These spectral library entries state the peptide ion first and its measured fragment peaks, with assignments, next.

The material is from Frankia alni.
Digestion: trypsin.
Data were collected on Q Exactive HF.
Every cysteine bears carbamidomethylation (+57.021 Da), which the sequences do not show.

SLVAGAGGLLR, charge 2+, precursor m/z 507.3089
m/z: 72.081 int: 47 id: immonium V
m/z: 84.081 int: 4
m/z: 86.097 int: 52 id: immonium L/I
m/z: 101.071 int: 5
m/z: 120.081 int: 6
m/z: 129.102 int: 9
m/z: 136.076 int: 4
m/z: 143.118 int: 67 id: internal-VA-CO
m/z: 147.113 int: 5
m/z: 159.076 int: 4
m/z: 171.113 int: 37 id: internal-VA
m/z: 173.129 int: 47 id: a2
m/z: 175.119 int: 14 id: y1
m/z: 178.053 int: 67
m/z: 183.149 int: 12
m/z: 185.165 int: 5
m/z: 192.999 int: 5
m/z: 201.123 int: 60 id: b2
m/z: 210.025 int: 100
m/z: 229.118 int: 8
m/z: 255.171 int: 6
m/z: 258.145 int: 4
m/z: 278.034 int: 4
m/z: 300.191 int: 15 id: b3
m/z: 328.189 int: 8
m/z: 387.189 int: 4
m/z: 404.215 int: 5
m/z: 470.310 int: 6
m/z: 485.281 int: 6
m/z: 515.329 int: 12 id: y5
m/z: 517.296 int: 9
m/z: 586.366 int: 6 id: y6
m/z: 616.368 int: 13
m/z: 643.389 int: 42 id: y7
m/z: 698.414 int: 4
m/z: 714.426 int: 49 id: y8
m/z: 731.394 int: 22
m/z: 803.427 int: 9
m/z: 813.494 int: 20 id: y9
m/z: 844.478 int: 30
Confidence in the match: confident

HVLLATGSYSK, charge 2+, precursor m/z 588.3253
m/z: 84.081 int: 8 id: immonium K-NH3
m/z: 86.097 int: 15 id: immonium L/I
m/z: 110.072 int: 69 id: immonium H
m/z: 129.102 int: 24 id: y1-H2O
m/z: 130.086 int: 9 id: y1-NH3
m/z: 136.076 int: 14 id: immonium Y
m/z: 138.066 int: 11
m/z: 147.113 int: 17 id: y1
m/z: 157.134 int: 14 id: internal-LA-CO
m/z: 164.118 int: 5
m/z: 171.149 int: 2
m/z: 175.119 int: 6
m/z: 185.128 int: 12 id: internal-LA
m/z: 185.165 int: 6 id: internal-VL-CO
m/z: 209.140 int: 100 id: a2
m/z: 213.159 int: 2 id: internal-VL
m/z: 216.134 int: 3 id: y2-H2O
m/z: 234.145 int: 16 id: y2
m/z: 237.134 int: 84 id: b2
m/z: 267.109 int: 2
m/z: 332.208 int: 24 id: b3-H2O
m/z: 350.218 int: 12 id: b3
m/z: 392.231 int: 6
m/z: 397.208 int: 7 id: y3
m/z: 463.302 int: 7 id: b4
m/z: 474.260 int: 4
m/z: 484.241 int: 4 id: y4
m/z: 488.742 int: 16
m/z: 534.340 int: 4 id: b5
m/z: 541.261 int: 9 id: y5
m/z: 579.305 int: 5
m/z: 642.307 int: 12 id: y6
m/z: 713.346 int: 20 id: y7
m/z: 761.427 int: 5 id: b8-H2O
m/z: 826.431 int: 16 id: y8
m/z: 891.366 int: 7
m/z: 921.504 int: 5 id: y9-H2O
m/z: 939.514 int: 70 id: y9
m/z: 990.433 int: 4
m/z: 1038.584 int: 13 id: y10
Confidence in the match: confident